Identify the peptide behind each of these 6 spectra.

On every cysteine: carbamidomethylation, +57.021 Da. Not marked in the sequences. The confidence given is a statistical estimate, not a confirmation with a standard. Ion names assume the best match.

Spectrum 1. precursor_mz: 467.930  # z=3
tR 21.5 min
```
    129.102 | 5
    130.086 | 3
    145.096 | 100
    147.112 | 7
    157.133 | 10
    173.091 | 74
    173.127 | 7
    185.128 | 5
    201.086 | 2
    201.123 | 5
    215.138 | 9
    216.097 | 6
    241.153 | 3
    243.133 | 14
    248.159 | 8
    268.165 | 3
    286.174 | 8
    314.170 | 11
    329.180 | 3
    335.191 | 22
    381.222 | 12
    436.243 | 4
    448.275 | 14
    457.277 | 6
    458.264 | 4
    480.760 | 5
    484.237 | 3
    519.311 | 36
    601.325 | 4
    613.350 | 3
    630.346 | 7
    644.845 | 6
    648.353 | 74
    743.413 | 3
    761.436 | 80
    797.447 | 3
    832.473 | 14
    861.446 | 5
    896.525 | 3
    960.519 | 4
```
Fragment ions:
129.102,y1-H2O
130.086,y1-NH3
147.112,y1
173.127,a2
201.123,b2
329.180,b4
457.277,y4
480.760,y8 2+
601.325,y11 2+
644.845,y12 2+
797.447,y7-CH4SO
861.446,y7
960.519,y8
Rank 1: LSGAIVM(ox)EKPNVK
Confidence: strong
Mods: oxidation on M7
Protein: vesicle-fusing ATPase (vps-4, Q9BL83)
Neutral mass: 1400.768 Da

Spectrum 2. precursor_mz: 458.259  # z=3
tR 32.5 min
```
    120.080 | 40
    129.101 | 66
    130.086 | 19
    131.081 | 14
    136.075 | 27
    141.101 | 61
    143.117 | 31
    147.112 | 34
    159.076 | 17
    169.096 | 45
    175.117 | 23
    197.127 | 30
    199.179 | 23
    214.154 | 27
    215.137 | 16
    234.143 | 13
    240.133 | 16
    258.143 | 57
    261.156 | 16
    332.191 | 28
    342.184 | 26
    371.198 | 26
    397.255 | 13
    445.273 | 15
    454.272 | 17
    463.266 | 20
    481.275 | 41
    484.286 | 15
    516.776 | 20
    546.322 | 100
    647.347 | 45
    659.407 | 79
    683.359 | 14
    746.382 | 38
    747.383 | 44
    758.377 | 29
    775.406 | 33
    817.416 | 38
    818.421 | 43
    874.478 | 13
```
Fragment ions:
129.101,y1-H2O
130.086,y1-NH3
136.075,immonium Y
147.112,y1
214.154,a2
234.143,y2
240.133,int. VSA-H2O
258.143,int. VSA
371.198,y3
481.275,b5-H2O
484.286,y4
516.776,y9 2+
647.347,y5
758.377,y6-NH3
775.406,y6
874.478,y7
Rank 1: QIVSAVQYLHSK
Confidence: very strong
Mods: none
Protein: Serine/threonine-protein kinase par-1 (par-1, Q9TW45)
Neutral mass: 1371.755 Da

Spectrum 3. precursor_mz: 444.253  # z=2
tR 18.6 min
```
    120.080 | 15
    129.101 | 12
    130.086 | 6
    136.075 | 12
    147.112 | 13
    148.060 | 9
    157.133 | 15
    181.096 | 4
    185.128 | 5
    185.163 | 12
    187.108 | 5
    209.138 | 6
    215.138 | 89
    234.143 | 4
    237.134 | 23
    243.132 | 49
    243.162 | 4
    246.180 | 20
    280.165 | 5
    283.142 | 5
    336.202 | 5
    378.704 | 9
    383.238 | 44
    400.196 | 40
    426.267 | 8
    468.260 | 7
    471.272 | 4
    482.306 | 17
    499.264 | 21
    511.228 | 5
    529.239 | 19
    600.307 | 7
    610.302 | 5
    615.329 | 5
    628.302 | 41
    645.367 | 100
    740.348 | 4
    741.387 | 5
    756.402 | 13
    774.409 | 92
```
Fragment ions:
129.101,y1-H2O
130.086,y1-NH3
136.075,immonium Y
147.112,y1
209.138,int. VH-CO
215.138,a2
237.134,int. VH
243.132,b2
246.180,y2
336.202,int. VHV
378.704,y6-H2O 2+
383.238,y3
400.196,int. YVH
482.306,y4
499.264,int. YVHV
529.239,int. EYVH
645.367,y5
741.387,b6
756.402,y6-H2O
774.409,y6
Rank 1: IEYVHVK
Confidence: very strong
Mods: none
Protein: Casein kinase I isoform alpha (kin-19, P42168)
Neutral mass: 886.491 Da

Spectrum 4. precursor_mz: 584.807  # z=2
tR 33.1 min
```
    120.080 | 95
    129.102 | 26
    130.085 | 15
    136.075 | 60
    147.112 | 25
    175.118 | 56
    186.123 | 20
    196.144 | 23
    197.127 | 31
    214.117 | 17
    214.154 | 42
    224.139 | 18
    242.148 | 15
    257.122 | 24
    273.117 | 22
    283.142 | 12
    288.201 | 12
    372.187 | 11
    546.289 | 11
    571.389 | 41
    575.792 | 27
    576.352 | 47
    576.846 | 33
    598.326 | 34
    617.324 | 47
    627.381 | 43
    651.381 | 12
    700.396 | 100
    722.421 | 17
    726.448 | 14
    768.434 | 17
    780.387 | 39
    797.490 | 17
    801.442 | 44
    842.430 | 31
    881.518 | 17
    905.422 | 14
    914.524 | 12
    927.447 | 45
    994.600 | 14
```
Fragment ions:
120.080,immonium F
129.102,y1-H2O
130.085,y1-NH3
136.075,immonium Y
147.112,y1
214.154,a2
224.139,b2-H2O
242.148,b2
372.187,b3-NH3
546.289,y5
575.792,parent-H2O 2+
617.324,y6
780.387,y7
905.422,b8-H2O
927.447,y8
Rank 1: QLFYANDAVK
Confidence: strong
Mods: none
Protein: tRNA (cytosine(34)-C(5))-methyltransferase (nsun-2, Q9BL15)
Neutral mass: 1167.599 Da

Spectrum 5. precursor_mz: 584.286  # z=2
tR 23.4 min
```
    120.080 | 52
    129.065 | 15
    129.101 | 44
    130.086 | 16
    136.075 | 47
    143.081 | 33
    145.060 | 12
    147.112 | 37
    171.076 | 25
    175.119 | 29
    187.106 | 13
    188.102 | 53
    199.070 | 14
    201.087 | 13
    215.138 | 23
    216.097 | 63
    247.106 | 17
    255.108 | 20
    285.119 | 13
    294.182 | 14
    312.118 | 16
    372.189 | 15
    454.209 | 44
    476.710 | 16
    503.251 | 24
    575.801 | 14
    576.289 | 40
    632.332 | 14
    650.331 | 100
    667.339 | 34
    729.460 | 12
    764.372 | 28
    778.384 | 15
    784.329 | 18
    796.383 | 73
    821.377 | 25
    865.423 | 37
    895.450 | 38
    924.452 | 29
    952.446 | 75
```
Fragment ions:
136.075,immonium Y
145.060,b2
175.119,y1
255.108,b3-H2O
372.189,b4
503.251,y8-H2O 2+
667.339,y5
796.383,y6
895.450,y7
Rank 1: GSQVEYESLR
Confidence: very strong
Mods: none
Protein: Protein bicaudal D homolog (bicd-1, V6CJ04)
Neutral mass: 1166.557 Da

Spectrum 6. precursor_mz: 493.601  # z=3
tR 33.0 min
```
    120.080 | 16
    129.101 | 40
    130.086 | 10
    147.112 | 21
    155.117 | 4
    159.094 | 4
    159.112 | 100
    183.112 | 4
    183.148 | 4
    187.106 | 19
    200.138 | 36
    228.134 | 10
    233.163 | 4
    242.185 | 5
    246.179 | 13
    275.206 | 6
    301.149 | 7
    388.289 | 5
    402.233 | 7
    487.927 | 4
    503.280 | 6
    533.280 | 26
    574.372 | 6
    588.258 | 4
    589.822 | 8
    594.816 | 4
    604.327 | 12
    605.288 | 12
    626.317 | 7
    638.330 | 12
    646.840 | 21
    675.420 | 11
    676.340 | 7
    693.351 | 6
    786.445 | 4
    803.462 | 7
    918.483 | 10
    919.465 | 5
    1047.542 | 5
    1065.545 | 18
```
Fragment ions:
120.080,immonium F
129.101,y1-H2O
130.086,y1-NH3
147.112,y1
275.206,y2
301.149,int. AQT
388.289,y3
487.927,parent-NH3 3+
574.372,y4
588.258,b5-NH3
605.288,b5
626.317,y10 2+
675.420,y5
786.445,y6-NH3
Rank 1: KVFDDAQTWLKK
Confidence: strong
Mods: none
Protein: Probable methionine synthase (metr-1, Q09582)
Neutral mass: 1477.781 Da

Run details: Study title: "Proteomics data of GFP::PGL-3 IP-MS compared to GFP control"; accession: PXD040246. The sample was taken from Caenorhabditis elegans. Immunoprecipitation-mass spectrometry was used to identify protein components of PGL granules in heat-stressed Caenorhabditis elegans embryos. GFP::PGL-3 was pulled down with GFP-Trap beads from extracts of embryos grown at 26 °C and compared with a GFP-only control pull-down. Embryo extracts incubated with GFP-Trap beads, washed, boiled in SDS buffer, SDS-PAGE and in-gel digestion; nanoLC (C18, 73-min gradient) on Orbitrap Exploris 480 with FAIMS Pro (CV -45/-65), DDA, label-free quantification. Sample conditions: material: embryos; treatment: heat stress (26 °C); extract: GFP-Trap immunoprecipitation. Proteins were proteolysed with trypsin. These are HCD spectra acquired on Orbitrap Exploris 480.